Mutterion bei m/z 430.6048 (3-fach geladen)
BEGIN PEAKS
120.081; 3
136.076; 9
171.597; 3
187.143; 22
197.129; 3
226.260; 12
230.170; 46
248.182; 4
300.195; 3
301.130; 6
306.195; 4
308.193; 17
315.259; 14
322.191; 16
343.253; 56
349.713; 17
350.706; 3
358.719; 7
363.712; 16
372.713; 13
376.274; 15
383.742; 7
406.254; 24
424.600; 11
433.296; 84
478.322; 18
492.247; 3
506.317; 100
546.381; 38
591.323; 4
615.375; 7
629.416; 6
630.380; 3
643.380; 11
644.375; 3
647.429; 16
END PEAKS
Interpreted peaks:
376.274  y1
433.296  y2
546.381  y3
647.429  y4
343.253  b1
506.317  b2
643.380  b3
322.191  b3(2+)
372.713  b4(2+)
629.416  y4-H2O
383.742  y5-H2O(2+)
363.712  b4-H2O(2+)
315.259  a1
478.322  a2
615.375  a3
424.600  precursor-H2O(3+)
301.130  int(YH)
136.076  immonium Y
230.170  tag ion
Best match: [TMT6plex]-LYHTLGK[TMT6plex]
Conf.: secure, 99%
Modified residues: a TMT 6/10/11-plex tag on the N-terminus and a TMT 6/10/11-plex tag on K7 | Precursor mass error: +1.3 ppm | Bonds covered: 6 of 6 | Source protein: Anaphase-promoting complex subunit 5 (ANAPC5, Q9UJX4) | Residues: 720-726 | Organism: Homo sapiens

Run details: Material from Homo sapiens was analysed. Sample conditions: strain: SaOS-2; material: osteosarcoma cells; tmt mix: MST4 overexpression and empty vector control, three replicates each. Cleavage enzyme: trypsin. Instrument: Orbitrap Fusion (fragmentation by HCD).